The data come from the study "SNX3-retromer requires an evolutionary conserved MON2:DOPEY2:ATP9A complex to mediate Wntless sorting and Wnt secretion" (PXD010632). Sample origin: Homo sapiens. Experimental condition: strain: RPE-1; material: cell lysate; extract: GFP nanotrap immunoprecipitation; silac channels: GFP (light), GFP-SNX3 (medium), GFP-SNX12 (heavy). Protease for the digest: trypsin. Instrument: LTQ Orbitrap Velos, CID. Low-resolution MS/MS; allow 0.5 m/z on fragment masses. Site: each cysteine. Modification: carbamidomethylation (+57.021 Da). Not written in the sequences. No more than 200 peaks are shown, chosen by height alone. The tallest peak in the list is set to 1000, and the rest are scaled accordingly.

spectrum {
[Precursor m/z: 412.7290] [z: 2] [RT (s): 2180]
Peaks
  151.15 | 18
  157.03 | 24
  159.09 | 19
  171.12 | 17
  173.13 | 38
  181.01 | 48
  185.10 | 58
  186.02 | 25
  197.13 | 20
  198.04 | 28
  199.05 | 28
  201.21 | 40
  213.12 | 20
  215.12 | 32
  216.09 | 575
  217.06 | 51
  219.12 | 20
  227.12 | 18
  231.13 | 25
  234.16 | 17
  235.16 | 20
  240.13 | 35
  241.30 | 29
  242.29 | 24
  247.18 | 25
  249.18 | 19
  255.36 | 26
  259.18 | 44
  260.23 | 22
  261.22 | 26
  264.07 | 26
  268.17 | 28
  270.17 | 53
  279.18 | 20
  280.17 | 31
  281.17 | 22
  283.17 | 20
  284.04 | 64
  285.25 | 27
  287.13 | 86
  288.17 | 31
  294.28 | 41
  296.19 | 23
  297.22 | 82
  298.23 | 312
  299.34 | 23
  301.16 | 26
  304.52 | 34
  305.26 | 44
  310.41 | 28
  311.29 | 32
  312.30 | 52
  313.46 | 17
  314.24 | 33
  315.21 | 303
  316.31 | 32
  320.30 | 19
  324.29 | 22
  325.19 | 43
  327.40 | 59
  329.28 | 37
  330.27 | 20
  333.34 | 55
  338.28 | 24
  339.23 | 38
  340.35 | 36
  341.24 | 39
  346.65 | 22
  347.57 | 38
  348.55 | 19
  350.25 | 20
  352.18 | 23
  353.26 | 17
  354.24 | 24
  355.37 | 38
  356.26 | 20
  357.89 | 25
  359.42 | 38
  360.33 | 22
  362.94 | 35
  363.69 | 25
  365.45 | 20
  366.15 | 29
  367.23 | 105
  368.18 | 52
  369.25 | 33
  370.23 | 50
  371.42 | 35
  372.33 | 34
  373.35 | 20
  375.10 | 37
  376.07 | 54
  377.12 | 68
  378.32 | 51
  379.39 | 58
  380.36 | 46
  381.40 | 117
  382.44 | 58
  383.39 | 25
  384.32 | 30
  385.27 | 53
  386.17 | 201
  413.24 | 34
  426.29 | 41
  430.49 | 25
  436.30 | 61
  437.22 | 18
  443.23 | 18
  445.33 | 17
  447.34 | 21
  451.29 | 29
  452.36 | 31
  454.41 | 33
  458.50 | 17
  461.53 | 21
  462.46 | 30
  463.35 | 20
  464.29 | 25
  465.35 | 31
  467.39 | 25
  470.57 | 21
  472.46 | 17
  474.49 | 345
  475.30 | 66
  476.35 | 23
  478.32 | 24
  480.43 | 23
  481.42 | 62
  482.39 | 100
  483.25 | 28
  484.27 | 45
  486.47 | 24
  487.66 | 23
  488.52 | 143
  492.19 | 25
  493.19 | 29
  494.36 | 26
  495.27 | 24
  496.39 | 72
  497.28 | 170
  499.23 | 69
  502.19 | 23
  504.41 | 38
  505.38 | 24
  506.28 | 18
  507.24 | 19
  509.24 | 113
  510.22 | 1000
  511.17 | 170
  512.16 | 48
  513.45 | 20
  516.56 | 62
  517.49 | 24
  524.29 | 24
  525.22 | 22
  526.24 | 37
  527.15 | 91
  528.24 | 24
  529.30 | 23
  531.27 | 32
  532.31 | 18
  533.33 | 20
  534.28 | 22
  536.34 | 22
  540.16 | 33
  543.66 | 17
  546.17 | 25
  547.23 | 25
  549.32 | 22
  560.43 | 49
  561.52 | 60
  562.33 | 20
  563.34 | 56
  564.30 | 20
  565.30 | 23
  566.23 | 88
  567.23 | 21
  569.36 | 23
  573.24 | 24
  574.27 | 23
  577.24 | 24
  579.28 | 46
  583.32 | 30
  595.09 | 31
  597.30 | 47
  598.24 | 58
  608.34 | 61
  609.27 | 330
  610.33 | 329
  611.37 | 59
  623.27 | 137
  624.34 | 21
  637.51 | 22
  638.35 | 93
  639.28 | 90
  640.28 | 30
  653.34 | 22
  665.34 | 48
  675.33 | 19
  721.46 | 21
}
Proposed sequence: TNVPDIR(+10)
Chance of being right: 90%
Modified residues: a heavy SILAC label on R7
Formula: C28[13C]6H59N7[15N]4O12
Precursor error: +0.9 ppm
Share of listed intensity explained: 31%
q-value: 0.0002
Order taken from the database: T1-N2, P4-D5
Labelled peaks: y1 185.10 | b2 216.09 | a3 287.13 | b3-18 297.22 | y2 298.23 | b3 315.21 | b5-18 509.24 | y4 510.22 | y4 iso1 511.17 | b5 527.15 | b5 iso1 528.24 | y5 609.27 | b6-17 623.27 | b6-17 iso1 624.34